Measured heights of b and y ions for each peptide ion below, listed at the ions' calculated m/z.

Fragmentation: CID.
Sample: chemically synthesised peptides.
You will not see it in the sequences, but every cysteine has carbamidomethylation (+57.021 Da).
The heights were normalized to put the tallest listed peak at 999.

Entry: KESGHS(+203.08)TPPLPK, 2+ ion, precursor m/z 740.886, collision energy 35
1237.606  999 b10; 551.355  949 y5; 676.838  589 y11++; 244.166  559 y2; 539.257  380 b5
652.403  210 y6; 942.514  210 y7; 612.317  190 y10++; 1223.627  180 y10; 667.833  170 b11++
619.307  140 b10++; 930.416  120 b7; 1352.669  110 y11; 454.302  90 y4; 402.198  80 b4
1079.573  80 y8; 540.290  70 y8++; 258.145  40 b2; 562.765  40 b9++; 1136.595  40 y9
345.177  30 b3; 829.369  30 b6; 568.801  20 y9++; 357.250  10 y3

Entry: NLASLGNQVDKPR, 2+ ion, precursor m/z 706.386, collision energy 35
592.823  999 y11++; 913.485  330 y8; 400.267  300 y3; 1012.506  160 b10; 557.304  150 y10++
1113.601  150 y10; 272.172  110 y2; 1026.569  100 y9; 649.365  80 y12++; 856.464  80 y7
1184.638  80 y11; 515.294  70 y4; 614.362  60 y5; 670.352  60 b7; 742.421  60 y6
897.479  60 b9; 228.134  50 b2; 513.788  50 y9++; 299.171  40 b3; 619.330  40 b12++
798.410  40 b8; 570.804  30 b11++; 1140.601  30 b11; 1237.654  30 b12; 386.203  20 b4
457.246  20 y8++; 499.287  20 b5; 556.309  20 b6

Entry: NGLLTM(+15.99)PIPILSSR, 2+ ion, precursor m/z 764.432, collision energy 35
882.541  999 y8; 672.404  420 y6; 1130.624  360 y10; 1029.576  250 y9; 646.323  220 b6
622.358  180 y11++; 856.460  170 b8; 285.156  120 b3; 1243.708  120 y11; 462.267  80 y4
349.183  70 y3; 1066.597  70 b10; 398.240  60 b4; 515.292  60 y9++; 565.816  60 y10++
1179.681  60 b11; 499.287  50 b5; 678.900  50 y12++; 707.410  50 y13++; 743.376  30 b7
953.512  30 b9; 785.488  20 y7; 1266.713  20 b12; 262.151  10 y2; 1353.745  10 b13

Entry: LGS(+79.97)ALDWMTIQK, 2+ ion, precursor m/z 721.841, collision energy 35
665.299  999 y11++; 921.450  909 y7; 489.303  689 y4; 806.423  619 y6; 620.344  589 y5
637.259  380 b6; 1034.534  270 y8; 388.255  150 y3; 522.232  150 b5; 275.171  120 y2
553.289  120 y9++; 338.111  110 b3; 1105.571  90 y9; 1296.569  90 b11; 823.339  60 b7
954.379  50 b8; 517.771  40 y8++; 1168.511  40 b10; 1055.427  30 b9; 409.148  20 b4
1272.569  20 y10; 403.715  10 y6++